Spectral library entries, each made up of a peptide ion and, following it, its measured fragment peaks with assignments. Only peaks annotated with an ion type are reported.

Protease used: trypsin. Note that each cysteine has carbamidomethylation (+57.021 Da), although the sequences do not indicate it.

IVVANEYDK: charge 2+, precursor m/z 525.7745
185.167 100 a2
213.163 45 b2
262.145 46 y2
285.156 21 int(VAN)
315.131 29 int(ANE)
407.193 11 y3-H2O
425.206 19 y3
554.253 16 y4
651.263 19 y5-NH3
668.304 31 y5
739.330 37 y6
838.384 72 y7
937.453 19 y8
Reliability: 99%

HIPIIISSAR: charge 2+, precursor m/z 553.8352
110.075 34 imm H
175.123 9 y1
211.147 27 int(IP)
223.157 88 a2
251.152 29 b2
324.229 36 int(IPI)
333.193 5 y3
403.194 8 y4-NH3
420.217 5 y4
437.318 9 int(IPII)
646.385 16 y6
759.486 5 y7
838.502 13 y8-H2O
856.531 100 y8
Reliability: 99%